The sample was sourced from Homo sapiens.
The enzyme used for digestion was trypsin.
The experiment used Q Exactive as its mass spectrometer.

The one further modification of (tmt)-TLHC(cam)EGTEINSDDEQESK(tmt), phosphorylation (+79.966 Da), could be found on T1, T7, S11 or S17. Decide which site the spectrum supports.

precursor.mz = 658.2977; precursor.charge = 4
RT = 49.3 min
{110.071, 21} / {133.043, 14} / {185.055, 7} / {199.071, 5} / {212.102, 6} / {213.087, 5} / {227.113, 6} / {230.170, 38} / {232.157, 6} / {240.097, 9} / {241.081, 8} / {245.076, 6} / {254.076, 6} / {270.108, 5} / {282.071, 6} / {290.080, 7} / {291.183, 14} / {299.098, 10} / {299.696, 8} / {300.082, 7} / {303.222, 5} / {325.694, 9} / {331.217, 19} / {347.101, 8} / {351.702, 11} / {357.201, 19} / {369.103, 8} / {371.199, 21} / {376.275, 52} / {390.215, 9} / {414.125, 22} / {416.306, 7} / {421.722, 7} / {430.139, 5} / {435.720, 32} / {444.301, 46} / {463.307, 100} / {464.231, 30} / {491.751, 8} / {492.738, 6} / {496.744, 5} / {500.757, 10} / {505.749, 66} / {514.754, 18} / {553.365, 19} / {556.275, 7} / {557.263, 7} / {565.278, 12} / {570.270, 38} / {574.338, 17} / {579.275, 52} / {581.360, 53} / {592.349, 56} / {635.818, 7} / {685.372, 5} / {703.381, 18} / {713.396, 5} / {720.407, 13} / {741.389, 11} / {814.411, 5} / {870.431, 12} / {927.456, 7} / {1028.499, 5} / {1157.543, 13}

Localization to S11 is in line with b_7(2+) at 514.754, b_8(2+) at 579.275 and b_8 at 1157.543; localization to T7 is not. Evidence: y_2 at 463.307, y_3 at 592.349 and y_4 at 720.407. Fits S11. Does not fit S17. It is S11, and not T1, that fits b_2 at 444.301, b_8(2+) at 579.275 and b_3 at 581.360. It is on S11, making the peptide (tmt)-TLHC(cam)EGTEINS(ph)DDEQESK(tmt).

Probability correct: 99%
Assignments: 110.071 [imm. H], 133.043 [imm. C(cam)], 230.170 [cleaved tag], 232.157 [y_2(2+)], 245.076 [int(DE)], 290.080 [int(C(cam)E)], 291.183 [b_3(2+)], 303.222 [a_1], 331.217 [b_1], 347.101 [int(C(cam)EG)], 351.702 [y_4-H2O(2+)], 371.199 [b_4(2+)], 376.275 [y_1], 416.306 [a_2], 435.720 [b_5(2+)], 444.301 [b_2], 463.307 [y_2], 464.231 [b_6(2+)], 505.749 [b_7-H2O(2+)], 514.754 [b_7(2+)], 553.365 [a_3], 570.270 [b_8-H2O(2+)], 574.338 [y_3-H2O], 579.275 [b_8(2+)], 581.360 [b_3], 592.349 [y_3], 635.818 [b_9(2+)], 703.381 [y_4-NH3], 713.396 [a_4], 720.407 [y_4], 741.389 [b_4], 870.431 [b_5], 927.456 [b_6], 1028.499 [b_7], 1157.543 [b_8]